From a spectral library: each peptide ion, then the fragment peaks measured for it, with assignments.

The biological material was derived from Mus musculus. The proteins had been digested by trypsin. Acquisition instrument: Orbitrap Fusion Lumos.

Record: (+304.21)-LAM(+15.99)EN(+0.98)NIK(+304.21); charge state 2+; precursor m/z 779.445
175.12	7
230.17	43
233.18	12
276.22	8
305.21	41 = tag ion
321.21	6
323.22	8
388.29	8
390.30	27 = a1
418.30	63 = b1
451.32	58 = y1
461.34	6 = a2
489.34	26 = b2
564.40	21 = y2
572.37	12 = b3-CH4SO
678.45	87 = y3
701.41	17 = b4-CH4SO
719.42	9
765.41	8 = b4
771.93	6
793.47	38 = y4
816.44	50 = b5-CH4SO
880.44	21 = b5
922.52	8 = y5
930.48	14 = b6-CH4SO
994.48	14 = b6
1005.55	13 = y6-CH4SO
1043.57	12 = b7-CH4SO
1076.59	21 = y7-CH4SO
1140.59	10 = y7
1264.71	9
1320.74	9
1332.74	13
1336.76	19
1338.76	59
1396.75	7
1401.79	7
1402.75	19
1407.84	13
1493.88	100
Posterior probability: 0.99

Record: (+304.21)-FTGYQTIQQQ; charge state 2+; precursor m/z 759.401
136.08	40 = immonium Y
146.09	7
147.08	48 = y1
175.12	9
187.14	12 = int TI-CO
195.08	7
212.10	24
215.14	7 = int TI
223.07	11
230.17	15
239.11	26
242.15	8 = int IQ
257.12	75 = y2-H2O
275.13	12 = y2
305.21	15 = tag ion
351.13	7
368.16	13
385.18	40 = y3-H2O
424.29	9 = a1
451.32	6
452.28	40 = b1
501.76	13
553.33	27 = b2
610.35	83 = b3
725.32	11
745.42	34 = a4
764.44	8
773.41	100 = b4
790.44	12
873.48	12 = a5
901.47	71 = b5
958.50	25
974.52	10 = a6
984.51	81 = b6-H2O
1002.52	59 = b6
1087.61	11 = a7
1097.60	15 = b7-H2O
1115.60	15 = b7
1243.66	6 = b8
1414.78	11
Posterior probability: 0.99